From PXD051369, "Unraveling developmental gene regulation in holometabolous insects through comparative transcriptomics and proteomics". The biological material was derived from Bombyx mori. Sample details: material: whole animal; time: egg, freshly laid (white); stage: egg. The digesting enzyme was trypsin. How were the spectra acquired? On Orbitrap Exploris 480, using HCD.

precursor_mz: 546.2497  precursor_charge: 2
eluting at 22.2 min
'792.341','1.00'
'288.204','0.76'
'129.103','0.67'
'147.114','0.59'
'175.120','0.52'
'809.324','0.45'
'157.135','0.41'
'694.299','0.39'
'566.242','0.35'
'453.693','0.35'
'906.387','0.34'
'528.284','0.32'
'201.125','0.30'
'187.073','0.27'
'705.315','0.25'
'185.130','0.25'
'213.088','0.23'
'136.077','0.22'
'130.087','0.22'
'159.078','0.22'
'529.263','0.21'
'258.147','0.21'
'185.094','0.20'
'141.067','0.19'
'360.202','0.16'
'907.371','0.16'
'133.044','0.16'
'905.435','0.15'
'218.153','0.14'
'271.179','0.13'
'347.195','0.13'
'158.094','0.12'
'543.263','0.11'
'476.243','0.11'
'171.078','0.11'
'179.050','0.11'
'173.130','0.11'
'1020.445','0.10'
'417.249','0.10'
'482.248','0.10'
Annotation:
147.114,y1
218.153,y2
347.195,y3
476.243,y4
705.315,y6
792.341,y7
905.435,y8
1020.445,y9
187.073,b2
129.103,y1-H2O
130.087,y1-NH3
201.125,y2-NH3
159.078,a2
What it could be:
#1 ADISNDEEAK, very strong
Modifications: none; Formula: C43H70N12O21; Calculated mass: 1090.4778 Da; Error: +6.4 ppm; Explained intensity: 38%; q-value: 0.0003; Neutral mass: 1090.485 Da; Stretches of unproven order: N5-D6